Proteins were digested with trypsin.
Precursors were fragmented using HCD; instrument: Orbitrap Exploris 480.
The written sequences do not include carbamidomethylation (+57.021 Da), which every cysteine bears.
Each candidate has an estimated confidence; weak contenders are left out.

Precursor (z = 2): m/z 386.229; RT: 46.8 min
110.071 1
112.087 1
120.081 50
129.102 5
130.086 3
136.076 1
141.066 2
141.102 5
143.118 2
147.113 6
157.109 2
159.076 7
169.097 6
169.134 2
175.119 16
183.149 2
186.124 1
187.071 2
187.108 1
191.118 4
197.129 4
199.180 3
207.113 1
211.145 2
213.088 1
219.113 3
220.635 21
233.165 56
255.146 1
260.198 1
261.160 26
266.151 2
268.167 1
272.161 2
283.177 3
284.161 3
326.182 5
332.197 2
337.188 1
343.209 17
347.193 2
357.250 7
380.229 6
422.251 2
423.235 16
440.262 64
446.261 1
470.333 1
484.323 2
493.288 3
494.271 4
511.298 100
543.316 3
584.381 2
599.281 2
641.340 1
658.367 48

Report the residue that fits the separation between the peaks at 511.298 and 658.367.
The gap equals 147.069 and corresponds to phenylalanine (F), which has a residue mass of 147.068.

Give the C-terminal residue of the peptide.
Arginine, i.e. R.

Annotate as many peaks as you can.
511.30 → y(5)
440.26 → y(4)
233.17 → a(2)
120.08 → imm F
658.37 → y(6)
261.16 → b(2)
220.64 → y(4)++
343.21 → y(3)
175.12 → y(1)
423.24 → y(4)-NH3
169.10 → AP internal
141.10 → AP-CO internal
326.18 → y(3)-NH3
494.27 → y(5)-NH3
191.12 → FA-CO internal
219.11 → FA internal
266.15 → APP internal
422.25 → y(4)-H2O
157.11 → y(1)-H2O
332.20 → b(3)
112.09 → imm R-NH3
337.19 → APPA internal
641.34 → y(6)-NH3

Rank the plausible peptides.
IFAPPAR
Probability correct: 0.98

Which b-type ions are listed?
b2 and b3.